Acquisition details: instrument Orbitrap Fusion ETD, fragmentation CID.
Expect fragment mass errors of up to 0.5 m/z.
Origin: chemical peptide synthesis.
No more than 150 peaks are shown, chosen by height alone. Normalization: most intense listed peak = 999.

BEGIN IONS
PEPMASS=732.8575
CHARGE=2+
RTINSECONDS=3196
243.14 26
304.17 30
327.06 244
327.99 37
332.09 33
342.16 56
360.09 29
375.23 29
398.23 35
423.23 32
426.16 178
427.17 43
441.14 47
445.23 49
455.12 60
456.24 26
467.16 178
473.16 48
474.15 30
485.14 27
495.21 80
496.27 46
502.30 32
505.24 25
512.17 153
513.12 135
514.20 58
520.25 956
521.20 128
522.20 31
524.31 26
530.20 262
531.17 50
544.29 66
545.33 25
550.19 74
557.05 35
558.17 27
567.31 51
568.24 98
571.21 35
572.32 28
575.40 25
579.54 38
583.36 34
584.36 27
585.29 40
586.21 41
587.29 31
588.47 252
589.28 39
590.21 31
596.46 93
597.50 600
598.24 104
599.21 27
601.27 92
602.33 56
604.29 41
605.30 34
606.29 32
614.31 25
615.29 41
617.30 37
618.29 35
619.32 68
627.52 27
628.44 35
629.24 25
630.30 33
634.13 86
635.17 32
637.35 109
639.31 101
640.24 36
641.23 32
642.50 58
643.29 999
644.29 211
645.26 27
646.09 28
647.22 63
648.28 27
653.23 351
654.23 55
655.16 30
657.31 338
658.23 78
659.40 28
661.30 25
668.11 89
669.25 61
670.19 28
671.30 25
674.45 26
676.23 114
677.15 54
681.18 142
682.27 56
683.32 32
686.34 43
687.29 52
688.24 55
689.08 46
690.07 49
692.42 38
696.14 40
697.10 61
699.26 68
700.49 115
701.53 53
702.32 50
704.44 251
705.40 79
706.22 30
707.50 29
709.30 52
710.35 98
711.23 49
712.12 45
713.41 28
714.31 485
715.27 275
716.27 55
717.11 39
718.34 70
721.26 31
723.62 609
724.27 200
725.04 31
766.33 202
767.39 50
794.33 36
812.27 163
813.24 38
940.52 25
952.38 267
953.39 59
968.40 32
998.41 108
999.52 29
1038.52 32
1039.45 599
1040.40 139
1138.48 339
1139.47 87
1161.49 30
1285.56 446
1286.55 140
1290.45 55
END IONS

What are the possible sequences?
(+42.01)-HFVSWLWYER
How sure: 90%
Competing matches: n/a

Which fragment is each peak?
304.17 = y2, 327.06 = b2, 398.23 = a3, 426.16 = b3, 427.17 = b3+i, 467.16 = y3, 485.14 = a4, 495.21 = b4-18, 520.25 = y7(2+), 643.29 = y9(2+), 653.23 = y4, 654.23 = y4+i, 681.18 = b5-18, 682.27 = b5-18+i, 699.26 = b5, 723.62 = parent-18(2+), 766.33 = y5, 767.39 = y5+i, 794.33 = b6-18, 812.27 = b6, 813.24 = b6+i, 952.38 = y6, 953.39 = y6+i, 998.41 = b7, 999.52 = b7+i, 1039.45 = y7, 1040.40 = y7+i, 1138.48 = y8, 1139.47 = y8+i, 1161.49 = b8, 1285.56 = y9, 1286.55 = y9+i, 1290.45 = b9

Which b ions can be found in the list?
b2, b3, b5, b6, b7, b8 and b9.

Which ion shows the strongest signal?
m/z 643.29 = y9(2+); the last 9 residues (FVSWLWYER), charge 2+.

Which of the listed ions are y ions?
y2, y3, y4, y5, y6, y7, y8 and y9.